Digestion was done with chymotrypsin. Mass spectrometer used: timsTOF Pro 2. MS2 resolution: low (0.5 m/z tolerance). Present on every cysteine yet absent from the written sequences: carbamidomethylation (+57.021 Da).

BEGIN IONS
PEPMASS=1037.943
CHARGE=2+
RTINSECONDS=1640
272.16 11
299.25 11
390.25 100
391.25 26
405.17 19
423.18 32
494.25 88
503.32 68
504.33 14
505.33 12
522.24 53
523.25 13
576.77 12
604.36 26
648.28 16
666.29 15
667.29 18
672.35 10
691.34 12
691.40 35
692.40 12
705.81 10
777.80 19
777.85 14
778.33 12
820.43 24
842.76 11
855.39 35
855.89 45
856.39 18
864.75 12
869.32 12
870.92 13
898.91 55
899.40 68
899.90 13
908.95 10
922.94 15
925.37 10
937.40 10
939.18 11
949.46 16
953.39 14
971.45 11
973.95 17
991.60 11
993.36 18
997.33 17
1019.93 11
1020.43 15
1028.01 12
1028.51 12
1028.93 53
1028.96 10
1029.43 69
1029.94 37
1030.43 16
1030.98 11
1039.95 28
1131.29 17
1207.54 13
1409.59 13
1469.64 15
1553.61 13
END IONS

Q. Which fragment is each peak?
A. 390.25: y3; 494.25: a5; 1029.43: parent-H2O++; 503.32: y4; 898.91: y18++; 522.24: b5; 691.40: y6; 855.39: y17++; 423.18: b4; 604.36: y5; 391.25: y3 13C; 820.43: y7; 405.17: b4-H2O; 648.28: b7-H2O; 949.46: y8; 666.29: b7; 523.25: b5 13C; 1409.59: y13; 1553.61: y15; 1207.54: y11; 692.40: y6 13C; 925.37: b10

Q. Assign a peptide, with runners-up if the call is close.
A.
#1 DYSGVGSSDGNSEESTLGKW (confidence 0.99)

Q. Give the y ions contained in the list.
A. y3, y4, y5, y6, y7, y8, y11, y13, y15, y17 and y18.

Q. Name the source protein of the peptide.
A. Palmitoyl-protein thioesterase ABHD10, mitochondrial (ABHD10, Q9NUJ1), residues 111 to 130.